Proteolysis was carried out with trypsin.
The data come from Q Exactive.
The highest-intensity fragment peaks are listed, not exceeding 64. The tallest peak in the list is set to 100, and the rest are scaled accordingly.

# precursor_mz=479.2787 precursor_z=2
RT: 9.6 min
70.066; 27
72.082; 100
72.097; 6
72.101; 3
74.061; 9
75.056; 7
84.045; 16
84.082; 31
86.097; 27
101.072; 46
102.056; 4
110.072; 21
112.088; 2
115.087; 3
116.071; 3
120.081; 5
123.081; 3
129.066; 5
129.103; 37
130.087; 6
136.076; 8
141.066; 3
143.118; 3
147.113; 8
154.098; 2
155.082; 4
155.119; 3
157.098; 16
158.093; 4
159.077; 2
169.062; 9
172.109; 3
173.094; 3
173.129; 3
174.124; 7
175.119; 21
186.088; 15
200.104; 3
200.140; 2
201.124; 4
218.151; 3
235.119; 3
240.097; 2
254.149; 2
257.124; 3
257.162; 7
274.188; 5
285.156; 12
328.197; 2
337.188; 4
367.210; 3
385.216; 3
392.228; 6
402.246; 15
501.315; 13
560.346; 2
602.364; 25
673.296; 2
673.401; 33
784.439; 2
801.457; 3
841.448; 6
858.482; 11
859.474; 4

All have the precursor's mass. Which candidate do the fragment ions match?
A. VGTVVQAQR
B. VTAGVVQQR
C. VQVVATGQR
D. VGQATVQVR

Final answer: D, VGQATVQVR. Ion types: b and y; matched: 4 for A, 3 for B, 2 for C and 10 for D.

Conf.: 99%
Peak labels: 72.082: immonium V | 74.061: immonium T | 84.045: immonium Q-NH3 | 101.072: immonium Q | 112.088: immonium R-NH3 | 129.103: a2 | 155.082: internal-AT-H2O | 157.098: b2 | 158.093: y1-NH3 | 172.109: internal-QA-CO | 173.094: internal-AT | 173.129: internal-TV-CO | 175.119: y1 | 186.088: internal-GQ | 200.104: internal-QA | 201.124: internal-TV | 257.124: internal-GQA | 257.162: a3 | 274.188: y2 | 285.156: b3 | 328.197: y6-H2O 2+ | 385.216: y3-NH3 | 392.228: y7-H2O 2+ | 402.246: y3 | 501.315: y4 | 602.364: y5 | 673.401: y6 | 784.439: y7-NH3 | 801.457: y7 | 841.448: y8-NH3 | 858.482: y8